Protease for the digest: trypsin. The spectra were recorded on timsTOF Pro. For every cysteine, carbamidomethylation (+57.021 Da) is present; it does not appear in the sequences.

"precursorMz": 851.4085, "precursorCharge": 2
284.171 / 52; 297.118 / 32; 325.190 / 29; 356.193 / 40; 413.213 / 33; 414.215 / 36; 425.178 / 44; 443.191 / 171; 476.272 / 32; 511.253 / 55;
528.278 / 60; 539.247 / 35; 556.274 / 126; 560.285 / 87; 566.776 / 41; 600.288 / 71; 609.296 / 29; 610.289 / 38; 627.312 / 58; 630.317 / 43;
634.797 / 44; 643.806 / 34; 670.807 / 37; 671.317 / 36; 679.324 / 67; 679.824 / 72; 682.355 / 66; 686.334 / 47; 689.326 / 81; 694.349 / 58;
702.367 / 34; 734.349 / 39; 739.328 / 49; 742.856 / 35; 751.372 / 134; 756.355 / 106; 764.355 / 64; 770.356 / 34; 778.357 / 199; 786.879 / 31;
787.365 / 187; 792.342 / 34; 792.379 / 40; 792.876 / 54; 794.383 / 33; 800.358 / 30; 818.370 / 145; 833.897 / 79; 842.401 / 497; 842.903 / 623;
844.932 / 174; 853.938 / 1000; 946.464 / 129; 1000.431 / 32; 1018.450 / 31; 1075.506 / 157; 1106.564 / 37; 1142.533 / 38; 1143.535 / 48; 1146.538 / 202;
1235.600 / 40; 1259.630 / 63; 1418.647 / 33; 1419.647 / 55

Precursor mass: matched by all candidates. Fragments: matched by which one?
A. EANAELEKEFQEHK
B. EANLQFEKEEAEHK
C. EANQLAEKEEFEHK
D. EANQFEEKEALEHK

EANQLAEKEEFEHK, candidate C. Count the b and y ions that match: 7 for A, 9 for B, 20 for C and 10 for D.

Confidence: 99%
Explained peaks:
m/z 284.171: y2+
m/z 413.213: y3+
m/z 560.285: y4+
m/z 689.326: y5+
m/z 818.370: y6+
m/z 946.464: y7+
m/z 1075.506: y8+
m/z 1146.538: y9+
m/z 1259.630: y10+
m/z 630.317: y10++
m/z 694.349: y11++
m/z 751.372: y12++
m/z 786.879: y13++
m/z 443.191: b4+
m/z 556.274: b5+
m/z 627.312: b6+
m/z 756.355: b7+
m/z 1142.533: b10+
m/z 1418.647: b12+
m/z 778.357: b13++
m/z 671.317: y5-H2O+
m/z 800.358: y6-H2O+
m/z 742.856: y12-NH3++
m/z 297.118: b3-H2O+
m/z 425.178: b4-H2O+
m/z 539.247: b5-NH3+
m/z 609.296: b6-H2O+
m/z 610.289: b6-NH3+
m/z 739.328: b7-NH3+
m/z 528.278: a5+
m/z 842.401: p-H2O++
m/z 842.903: p-NH3++
m/z 356.193: internal NQL
m/z 1143.535: b10+ isotope
m/z 1419.647: b12+ isotope